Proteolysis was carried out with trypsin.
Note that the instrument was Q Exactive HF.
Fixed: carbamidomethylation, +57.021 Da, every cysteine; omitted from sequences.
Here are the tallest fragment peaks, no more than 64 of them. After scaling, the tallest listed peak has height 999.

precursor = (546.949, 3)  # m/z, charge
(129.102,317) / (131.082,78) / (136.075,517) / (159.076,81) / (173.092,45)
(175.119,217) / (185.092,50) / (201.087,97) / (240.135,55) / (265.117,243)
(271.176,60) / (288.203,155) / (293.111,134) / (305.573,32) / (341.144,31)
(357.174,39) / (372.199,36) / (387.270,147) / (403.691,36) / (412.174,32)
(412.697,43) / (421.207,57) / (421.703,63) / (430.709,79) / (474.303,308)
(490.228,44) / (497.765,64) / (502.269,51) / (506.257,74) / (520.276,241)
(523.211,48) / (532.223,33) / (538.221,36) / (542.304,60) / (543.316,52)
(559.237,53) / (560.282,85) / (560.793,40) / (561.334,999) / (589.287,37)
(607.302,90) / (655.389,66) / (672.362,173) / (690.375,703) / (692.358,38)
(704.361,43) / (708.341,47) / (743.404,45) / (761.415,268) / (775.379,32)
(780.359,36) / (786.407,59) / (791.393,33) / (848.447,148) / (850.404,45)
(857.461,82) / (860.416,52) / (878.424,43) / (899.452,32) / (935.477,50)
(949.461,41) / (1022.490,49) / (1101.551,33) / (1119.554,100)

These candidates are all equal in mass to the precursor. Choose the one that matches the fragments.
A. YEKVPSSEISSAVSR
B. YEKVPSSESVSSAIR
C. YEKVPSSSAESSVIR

C, peptide YEKVPSSSAESSVIR. Tally of matched b and y ions: 10 for A, 11 for B and 18 for C.

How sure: 0.99
Peak assignments:
561.334 → y5
690.375 → y6
136.075 → Imm-Y
474.303 → y4
761.415 → y7
265.117 → a2
520.276 → b4
175.119 → y1
672.362 → y6-H2O
288.203 → y2
848.447 → y8
387.270 → y3
293.111 → b2
1119.554 → y11
201.087 → int AE
560.282 → y11^2
159.076 → int SA
430.709 → b8-H2O^2
131.082 → int SA-CO
271.176 → y2-NH3
421.207 → b3
559.237 → int PSSSAE
860.416 → b8-H2O
502.269 → b4-H2O
185.092 → int PS
935.477 → y9
173.092 → int AE-CO
743.404 → y7-H2O
704.361 → b6
878.424 → b8
949.461 → b9
791.393 → b7
1101.551 → y11-H2O